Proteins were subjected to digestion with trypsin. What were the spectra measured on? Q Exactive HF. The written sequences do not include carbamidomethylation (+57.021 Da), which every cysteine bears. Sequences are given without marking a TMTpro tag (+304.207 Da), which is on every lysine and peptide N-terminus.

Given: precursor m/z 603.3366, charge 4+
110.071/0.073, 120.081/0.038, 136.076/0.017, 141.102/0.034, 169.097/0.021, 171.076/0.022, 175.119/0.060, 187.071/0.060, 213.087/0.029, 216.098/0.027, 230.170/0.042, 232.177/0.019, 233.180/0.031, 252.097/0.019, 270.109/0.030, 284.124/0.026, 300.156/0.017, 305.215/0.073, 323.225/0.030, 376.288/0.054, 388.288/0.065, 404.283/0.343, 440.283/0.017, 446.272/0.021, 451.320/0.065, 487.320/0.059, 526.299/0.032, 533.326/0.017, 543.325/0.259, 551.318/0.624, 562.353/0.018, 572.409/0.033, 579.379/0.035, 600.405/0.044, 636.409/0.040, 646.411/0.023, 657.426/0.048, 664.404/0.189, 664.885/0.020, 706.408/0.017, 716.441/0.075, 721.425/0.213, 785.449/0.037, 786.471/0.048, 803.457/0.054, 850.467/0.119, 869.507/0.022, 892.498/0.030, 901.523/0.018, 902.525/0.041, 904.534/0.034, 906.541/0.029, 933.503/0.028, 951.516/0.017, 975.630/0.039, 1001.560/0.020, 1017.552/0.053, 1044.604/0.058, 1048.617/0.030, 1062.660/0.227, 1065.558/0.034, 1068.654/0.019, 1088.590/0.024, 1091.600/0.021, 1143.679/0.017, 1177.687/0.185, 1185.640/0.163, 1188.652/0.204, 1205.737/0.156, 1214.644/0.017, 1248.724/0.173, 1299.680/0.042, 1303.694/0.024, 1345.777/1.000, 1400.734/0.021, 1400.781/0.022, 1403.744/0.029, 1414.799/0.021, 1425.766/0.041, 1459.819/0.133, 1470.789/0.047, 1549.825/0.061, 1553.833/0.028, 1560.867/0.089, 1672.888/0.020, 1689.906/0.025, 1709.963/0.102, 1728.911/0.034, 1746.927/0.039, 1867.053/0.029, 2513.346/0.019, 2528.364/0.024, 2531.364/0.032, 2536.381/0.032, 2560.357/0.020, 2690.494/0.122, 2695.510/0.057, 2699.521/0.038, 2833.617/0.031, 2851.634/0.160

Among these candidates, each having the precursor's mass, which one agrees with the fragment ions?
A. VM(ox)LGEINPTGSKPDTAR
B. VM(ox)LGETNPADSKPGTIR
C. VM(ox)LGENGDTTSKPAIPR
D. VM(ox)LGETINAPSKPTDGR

Answer: B
Match counts for b and y ions: 9 for A, 19 for B, 9 for C and 11 for D.

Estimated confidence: 99%
Peak assignments:
ion	m/z
y1	175.119
y4	446.272
y5	543.325
y6	975.630
y7	1062.660
y8	1177.687
y9	1248.724
y10	1345.777
y11	1459.819
y12	1560.867
y13	1689.906
y14	1746.927
b1	404.283
b2	551.318
b3	664.404
b4	721.425
b5	850.467
b6	951.516
b7	1065.558
y5-NH3	526.299
y10-NH3^2	664.885
y13-NH3	1672.888
y14-H2O	1728.911
b2-CH4SO	487.320
b3-CH4SO	600.405
b4-CH4SO	657.426
b5-CH4SO	786.471
b6-H2O	933.503
b7-CH4SO	1001.560
a1	376.288
a3	636.409
internal PA-CO	141.102
internal PA	169.097
internal GE	187.071
internal TN	216.098
internal PAD	284.124
internal LGE	300.156
internal ADSK	706.408
internal PADSK	803.457
cleaved tag	305.215